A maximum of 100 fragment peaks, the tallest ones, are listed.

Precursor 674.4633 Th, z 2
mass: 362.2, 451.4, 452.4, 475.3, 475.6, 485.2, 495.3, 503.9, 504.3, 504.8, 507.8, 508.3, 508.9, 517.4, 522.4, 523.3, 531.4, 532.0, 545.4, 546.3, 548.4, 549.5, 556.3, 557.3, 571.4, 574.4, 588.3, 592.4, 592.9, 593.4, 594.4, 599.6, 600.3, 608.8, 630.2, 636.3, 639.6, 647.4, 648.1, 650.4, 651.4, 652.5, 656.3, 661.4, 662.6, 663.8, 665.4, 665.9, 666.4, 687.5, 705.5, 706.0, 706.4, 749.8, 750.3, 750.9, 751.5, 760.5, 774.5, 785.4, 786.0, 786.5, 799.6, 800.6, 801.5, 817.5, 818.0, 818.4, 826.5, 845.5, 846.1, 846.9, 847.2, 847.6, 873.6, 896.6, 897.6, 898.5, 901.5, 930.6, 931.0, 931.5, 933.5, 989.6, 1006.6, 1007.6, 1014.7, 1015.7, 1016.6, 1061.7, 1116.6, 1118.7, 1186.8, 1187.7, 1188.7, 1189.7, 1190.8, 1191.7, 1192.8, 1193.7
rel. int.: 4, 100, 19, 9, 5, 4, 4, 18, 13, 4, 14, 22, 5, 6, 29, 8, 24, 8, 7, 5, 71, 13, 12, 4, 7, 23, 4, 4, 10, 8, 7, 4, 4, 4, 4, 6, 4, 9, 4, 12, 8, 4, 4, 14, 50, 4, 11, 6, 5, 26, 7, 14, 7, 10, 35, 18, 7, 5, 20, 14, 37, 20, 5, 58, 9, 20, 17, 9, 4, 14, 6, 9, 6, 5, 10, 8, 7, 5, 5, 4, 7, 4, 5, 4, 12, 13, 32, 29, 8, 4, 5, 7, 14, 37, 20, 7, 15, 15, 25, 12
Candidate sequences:
* (tmtpro)-GLVLLPK(tmtpro) (confident, 99%)
PTMs: a TMTpro tag on the N-terminus and a TMTpro tag on K7
Mass error: -1.9 ppm
Organism: Homo sapiens
Fragment assignments: 451.4 is y1 +K(tmtpro); 548.4 is y2 +P; 661.4 is y3 +L; 774.5 is y4 +L; 873.6 is y5 +V; 362.2 is b1 +(tmtpro)-G; 475.3 is b2 +L; 574.4 is b3 +V; 687.5 is b4 +L; 800.6 is b5 +L; 531.4 is y2-NH3; 665.4 is parent-H2O²⁺; 452.4 is y1 isotope; 549.5 is y2 isotope; 801.5 is b5 isotope

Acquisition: Species sampled: Homo sapiens. Recorded for this sample: material: cultured cells; mixed conditions: mesothelioma patient-derived cell lines 7T, 8T, 13T and healthy primary control cells. The proteins had been digested by trypsin. How were the spectra acquired? On Orbitrap Fusion Lumos, using CID. Low-resolution MS/MS; allow 0.5 m/z on fragment masses.